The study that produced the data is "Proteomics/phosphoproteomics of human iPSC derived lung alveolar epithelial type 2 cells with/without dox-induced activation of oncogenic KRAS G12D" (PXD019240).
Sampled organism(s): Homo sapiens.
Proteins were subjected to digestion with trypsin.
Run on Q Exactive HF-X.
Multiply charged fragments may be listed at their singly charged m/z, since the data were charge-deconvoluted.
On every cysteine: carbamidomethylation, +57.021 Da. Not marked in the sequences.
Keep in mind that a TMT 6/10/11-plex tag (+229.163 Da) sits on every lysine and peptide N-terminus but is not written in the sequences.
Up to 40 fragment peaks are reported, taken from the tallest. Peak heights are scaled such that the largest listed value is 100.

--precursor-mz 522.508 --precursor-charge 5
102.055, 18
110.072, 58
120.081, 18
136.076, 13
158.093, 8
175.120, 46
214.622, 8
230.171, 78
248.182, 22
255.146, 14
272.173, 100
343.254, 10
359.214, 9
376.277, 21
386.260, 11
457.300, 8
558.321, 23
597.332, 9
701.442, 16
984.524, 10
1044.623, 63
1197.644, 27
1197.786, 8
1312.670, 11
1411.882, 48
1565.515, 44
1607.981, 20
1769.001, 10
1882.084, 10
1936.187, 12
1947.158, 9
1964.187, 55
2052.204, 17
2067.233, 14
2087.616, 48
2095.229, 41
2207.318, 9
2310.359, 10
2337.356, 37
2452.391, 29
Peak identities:
102.055 → Imm-E
158.093 → y1-17
175.120 → y1
230.171 → cleaved tag
255.146 → y2-17
272.173 → y2
597.332 → b4-17
984.524 → y8
1197.644 → y10
1197.786 → b7
1312.670 → y11
1411.882 → b9
1607.981 → b11-17
1769.001 → y13
1882.084 → y14
1936.187 → a14
1947.158 → b14-17
1964.187 → b14
2052.204 → y16
2067.233 → a15
2095.229 → b15
2337.356 → b17
Peptide: RGNGLIKVN(+0.98)GRPLEMIEPR 95%
Elemental formula: C108[13C]8H200N32[15N]2O31S
Monoisotopic mass: 2607.5049 Da
Share of listed intensity explained: 59%
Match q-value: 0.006
Protein match: Small ribosomal subunit protein uS9 (RPS16, P62249)
Residues: 27-45
Species: Homo sapiens